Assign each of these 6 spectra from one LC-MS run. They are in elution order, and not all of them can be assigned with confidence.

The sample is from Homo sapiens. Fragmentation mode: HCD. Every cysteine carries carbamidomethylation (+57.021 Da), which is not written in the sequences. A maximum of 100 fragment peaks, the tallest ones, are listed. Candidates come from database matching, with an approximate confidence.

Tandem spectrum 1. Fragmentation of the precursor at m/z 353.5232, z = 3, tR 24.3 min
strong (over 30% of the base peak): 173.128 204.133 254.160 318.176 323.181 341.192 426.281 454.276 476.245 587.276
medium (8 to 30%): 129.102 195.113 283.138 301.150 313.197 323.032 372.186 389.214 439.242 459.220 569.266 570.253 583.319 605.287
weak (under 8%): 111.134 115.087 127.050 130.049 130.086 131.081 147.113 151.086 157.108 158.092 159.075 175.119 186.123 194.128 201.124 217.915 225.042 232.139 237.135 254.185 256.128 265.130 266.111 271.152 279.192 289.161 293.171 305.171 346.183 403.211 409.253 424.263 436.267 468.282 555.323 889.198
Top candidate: RPSLESANGK
P(correct): 0.99
Alternatives: -
Error: -3.6 ppm | Taxon: Homo sapiens | Order not shown by the fragments: R1-P2
Explained peaks: 129.102 (y1-H2O), 130.086 (y1-NH3), 131.081 (int. SA-CO), 147.113 (y1), 159.075 (int. SA), 173.128 (int. SL-CO), 186.123 (y2-H2O), 195.113 (y4 2+), 201.124 (int. SL), 204.133 (y2), 237.135 (b2-NH3), 254.160 (b2), 301.150 (y3-NH3), 313.197 (a3), 318.176 (y3), 323.181 (b3-H2O), 341.192 (b3), 372.186 (y4-NH3), 389.214 (y4), 426.281 (a4), 436.267 (b4-H2O), 454.276 (b4), 459.220 (y5-NH3), 476.245 (y5), 555.323 (a5), 583.319 (b5), 587.276 (y6-H2O), 605.287 (y6)

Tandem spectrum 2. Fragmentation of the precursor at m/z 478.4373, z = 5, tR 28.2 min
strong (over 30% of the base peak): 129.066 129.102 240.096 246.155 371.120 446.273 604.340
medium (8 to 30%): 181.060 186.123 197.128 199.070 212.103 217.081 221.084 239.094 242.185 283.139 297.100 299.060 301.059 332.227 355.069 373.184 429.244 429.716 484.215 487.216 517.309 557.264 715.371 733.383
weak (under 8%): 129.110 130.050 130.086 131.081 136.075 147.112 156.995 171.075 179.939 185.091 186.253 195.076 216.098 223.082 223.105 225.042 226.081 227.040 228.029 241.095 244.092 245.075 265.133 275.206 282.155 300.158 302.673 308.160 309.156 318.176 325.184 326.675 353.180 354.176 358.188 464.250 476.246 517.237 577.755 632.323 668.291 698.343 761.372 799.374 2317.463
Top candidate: Q[+0.9840]QLKNEDETDRPSLESANGKK
P(correct): 0.55
Alternatives: QQLKN[+0.9840]EDETDRPSLESANGKK, probability 0.30; QQ[+0.9840]LKNEDETDRPSLESANGKK, probability 0.05
The fragments leave the site open.
Taxon: Homo sapiens
Explained peaks under the best match: 129.102 (y1-H2O), 130.086 (y1-NH3), 147.112 (y1), 240.096 (b2-H2O), 275.206 (y2), 302.673 (y6 2+), 332.227 (y3), 353.180 (b3-H2O), 358.188 (y7-H2O 2+), 373.184 (int. TDR), 429.244 (y4-NH3), 446.273 (y4), 487.216 (int. KNED), 517.309 (y5), 604.340 (y6), 715.371 (y7-H2O), 733.383 (y7)

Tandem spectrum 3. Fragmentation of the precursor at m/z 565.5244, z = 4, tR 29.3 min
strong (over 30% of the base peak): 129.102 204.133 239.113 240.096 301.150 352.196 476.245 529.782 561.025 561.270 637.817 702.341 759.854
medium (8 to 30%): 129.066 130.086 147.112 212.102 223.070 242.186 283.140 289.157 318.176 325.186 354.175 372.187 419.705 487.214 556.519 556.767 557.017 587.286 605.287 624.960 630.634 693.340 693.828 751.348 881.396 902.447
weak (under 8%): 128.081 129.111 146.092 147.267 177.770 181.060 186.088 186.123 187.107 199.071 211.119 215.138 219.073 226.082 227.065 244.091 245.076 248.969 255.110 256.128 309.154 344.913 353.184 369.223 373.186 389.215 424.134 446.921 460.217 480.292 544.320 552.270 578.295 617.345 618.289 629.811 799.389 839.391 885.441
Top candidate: QQLKNEDETDRPSLESANGK
P(correct): 0.99
Alternatives: -
Error: -4.0 ppm | Taxon: Homo sapiens | Order not shown by the fragments: Q1-L3, N5-E6, T9-D10, P12-L14
Explained peaks: 129.102 (y1-H2O), 130.086 (y1-NH3), 147.112 (y1), 186.088 (int. AN), 186.123 (y2-H2O), 187.107 (y2-NH3), 204.133 (y2), 226.082 (int. NE-H2O), 227.065 (int. ED-H2O), 239.113 (b2-H2O), 240.096 (b2-NH3), 242.186 (int. LK), 244.091 (int. NE), 245.076 (int. ED), 301.150 (y3-NH3), 318.176 (y3), 352.196 (b3-H2O), 353.184 (b3-NH3), 372.187 (y4-NH3), 389.215 (y4), 419.705 (b7-H2O 2+), 476.245 (y5), 480.292 (b4-H2O), 487.214 (int. KNED), 529.782 (y10 2+), 552.270 (b14 3+), 561.025 (parent-H2O 4+), 561.270 (parent-NH3 4+), 578.295 (y11-H2O 2+), 605.287 (y6), 630.634 (y17 3+), 637.817 (y12 2+), 693.340 (y13-H2O 2+), 693.828 (y13-NH3 2+), 702.341 (y13 2+), 751.348 (y14-NH3 2+), 759.854 (y14 2+), 839.391 (b7-NH3), 881.396 (y16 2+), 902.447 (y9)

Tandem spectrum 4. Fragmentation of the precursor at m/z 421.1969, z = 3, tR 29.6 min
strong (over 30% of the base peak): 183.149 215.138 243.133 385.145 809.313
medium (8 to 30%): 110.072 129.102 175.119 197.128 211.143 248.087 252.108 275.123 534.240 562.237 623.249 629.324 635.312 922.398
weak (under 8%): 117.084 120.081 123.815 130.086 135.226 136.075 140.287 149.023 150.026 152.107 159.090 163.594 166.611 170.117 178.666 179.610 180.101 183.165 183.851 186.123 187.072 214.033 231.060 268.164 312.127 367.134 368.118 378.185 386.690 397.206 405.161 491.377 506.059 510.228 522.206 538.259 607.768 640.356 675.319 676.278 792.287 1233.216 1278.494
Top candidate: LEPLGETHHND
P(correct): 0.99
Alternatives: -
Error: -3.6 ppm | Taxon: Homo sapiens | Order not shown by the fragments: L1-E2, G5-E6, N10-D11
Explained peaks: 110.072 (imm(H)), 183.149 (int. PL-CO), 187.072 (int. GE), 211.143 (int. PL), 215.138 (a2), 231.060 (y2-NH3), 243.133 (b2), 248.087 (y2), 252.108 (int. HN), 268.164 (int. PLG), 275.123 (int. HH), 312.127 (y5 2+), 367.134 (y3-H2O), 368.118 (y3-NH3), 385.145 (y3), 397.206 (int. EPLG), 405.161 (y7 2+), 510.228 (y9 2+), 522.206 (y4), 623.249 (y5), 635.312 (int. PLGETH), 792.287 (y7-NH3), 809.313 (y7), 922.398 (y8)

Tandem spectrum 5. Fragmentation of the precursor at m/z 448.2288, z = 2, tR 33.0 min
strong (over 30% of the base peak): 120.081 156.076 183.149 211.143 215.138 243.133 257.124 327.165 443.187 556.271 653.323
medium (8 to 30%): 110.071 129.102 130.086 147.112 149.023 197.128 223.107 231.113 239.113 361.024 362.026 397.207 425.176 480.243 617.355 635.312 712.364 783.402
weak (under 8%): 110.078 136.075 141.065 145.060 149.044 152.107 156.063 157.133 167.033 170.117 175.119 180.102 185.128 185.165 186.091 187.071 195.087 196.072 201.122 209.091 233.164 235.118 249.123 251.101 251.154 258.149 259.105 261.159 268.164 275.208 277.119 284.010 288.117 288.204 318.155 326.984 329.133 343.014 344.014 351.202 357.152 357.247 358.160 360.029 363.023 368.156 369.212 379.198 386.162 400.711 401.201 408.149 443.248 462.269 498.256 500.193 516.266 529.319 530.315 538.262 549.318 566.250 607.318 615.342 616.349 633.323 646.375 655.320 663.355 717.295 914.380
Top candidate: LEPLGETH
P(correct): 0.99
Alternatives: -
Error: -1.8 ppm | Taxon: Homo sapiens | Order not shown by the fragments: L1-E2
Explained peaks: 110.071 (imm(H)), 156.076 (y1), 183.149 (int. PL-CO), 187.071 (int. GE), 211.143 (int. PL), 215.138 (a2), 239.113 (y2-H2O), 243.133 (b2), 257.124 (y2), 268.164 (int. PLG), 288.117 (int. GET), 327.165 (y6 2+), 368.156 (y3-H2O), 386.162 (y3), 397.207 (int. EPLG), 401.201 (int. LGET), 425.176 (y4-H2O), 443.187 (y4), 498.256 (int. PLGET), 538.262 (y5-H2O), 556.271 (y5), 635.312 (y6-H2O), 653.323 (y6)

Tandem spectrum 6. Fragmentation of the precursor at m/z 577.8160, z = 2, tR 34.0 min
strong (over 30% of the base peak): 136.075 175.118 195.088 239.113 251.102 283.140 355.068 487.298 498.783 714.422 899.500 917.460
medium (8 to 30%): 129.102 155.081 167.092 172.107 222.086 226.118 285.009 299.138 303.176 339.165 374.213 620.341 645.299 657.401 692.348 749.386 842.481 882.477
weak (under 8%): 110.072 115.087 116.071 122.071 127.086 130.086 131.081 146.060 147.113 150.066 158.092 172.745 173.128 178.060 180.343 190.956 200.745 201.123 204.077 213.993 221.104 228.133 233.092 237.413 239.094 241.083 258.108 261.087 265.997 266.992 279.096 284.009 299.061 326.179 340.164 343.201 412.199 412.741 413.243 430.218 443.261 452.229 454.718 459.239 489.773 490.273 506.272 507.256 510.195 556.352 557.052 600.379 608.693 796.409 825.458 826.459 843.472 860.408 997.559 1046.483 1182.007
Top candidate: SAPGQGGILAQR
P(correct): 0.99
Alternatives: -
Error: -2.5 ppm | Taxon: Homo sapiens | Order not shown by the fragments: S1-A2
Explained peaks: 131.081 (a2), 158.092 (y1-NH3), 175.118 (y1), 226.118 (int. APG), 228.133 (a3), 283.140 (int. PGQ), 303.176 (y2), 374.213 (y3), 487.298 (y4), 498.783 (y10 2+), 600.379 (y5), 657.401 (y6), 714.422 (y7), 825.458 (y8-NH3), 826.459 (y8-NH3 isotope), 842.481 (y8), 882.477 (y9-NH3), 899.500 (y9)